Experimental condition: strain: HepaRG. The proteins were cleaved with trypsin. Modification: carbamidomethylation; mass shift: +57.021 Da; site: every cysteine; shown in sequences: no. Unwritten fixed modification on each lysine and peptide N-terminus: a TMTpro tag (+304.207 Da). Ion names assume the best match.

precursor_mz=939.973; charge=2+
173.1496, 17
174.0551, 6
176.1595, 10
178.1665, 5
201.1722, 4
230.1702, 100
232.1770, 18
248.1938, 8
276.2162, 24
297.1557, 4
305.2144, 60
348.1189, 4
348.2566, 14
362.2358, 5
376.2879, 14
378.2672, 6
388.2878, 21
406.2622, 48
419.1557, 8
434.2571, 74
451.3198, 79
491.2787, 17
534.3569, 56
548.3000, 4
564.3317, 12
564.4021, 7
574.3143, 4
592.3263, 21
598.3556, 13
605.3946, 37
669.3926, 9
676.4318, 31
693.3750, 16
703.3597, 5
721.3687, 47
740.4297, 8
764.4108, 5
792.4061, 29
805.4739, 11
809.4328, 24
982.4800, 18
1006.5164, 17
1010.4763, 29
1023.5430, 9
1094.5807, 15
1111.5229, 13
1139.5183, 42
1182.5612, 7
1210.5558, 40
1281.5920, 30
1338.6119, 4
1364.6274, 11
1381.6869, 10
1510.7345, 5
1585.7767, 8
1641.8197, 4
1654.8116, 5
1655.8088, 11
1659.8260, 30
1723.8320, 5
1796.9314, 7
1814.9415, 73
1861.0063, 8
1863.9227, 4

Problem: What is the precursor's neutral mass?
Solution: The value is 1877.931 Da, the product of (m/z − 1.00728) and 2.

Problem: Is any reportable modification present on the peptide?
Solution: Yes. Modification(s): dioxidation on W6 and oxidation on M10.

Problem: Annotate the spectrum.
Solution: 451.3198 is y1 +K; 598.3556 is y2 +M(ox); 669.3926 is y3 +A; 740.4297 is y4 +A; 434.2571 is b1 +E; 491.2787 is b2 +G; 592.3263 is b3 +T; 721.3687 is b4 +E; 792.4061 is b5 +A; 1010.4763 is b6 +W(diox); 1139.5183 is b7 +E; 1210.5558 is b8 +A; 1281.5920 is b9 +A; 534.3569 is y2-CH4SO; 605.3946 is y3-CH4SO; 676.4318 is y4-CH4SO; 805.4739 is y5-CH4SO; 1023.5430 is y6-CH4SO; 1094.5807 is y7-CH4SO; 1381.6869 is y10-CH4SO; 574.3143 is b3-H2O; 703.3597 is b4-H2O; 1364.6274 is b10-CH4SO; 406.2622 is a1; 564.3317 is a3; 693.3750 is a4; 764.4108 is a5; 982.4800 is a6; 1111.5229 is a7; 1182.5612 is a8; 419.1557 is int EAW(diox); 305.2144 is whole tag

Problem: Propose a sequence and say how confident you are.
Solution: EGTEAW(diox)EAAM(ox)K - 90%

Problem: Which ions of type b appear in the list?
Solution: b1, b2, b3, b4, b5, b6, b7, b8 and b9.

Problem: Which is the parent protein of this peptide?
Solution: Cytoplasmic dynein 1 heavy chain 1 (DYNC1H1, Q14204), residues 541 to 551.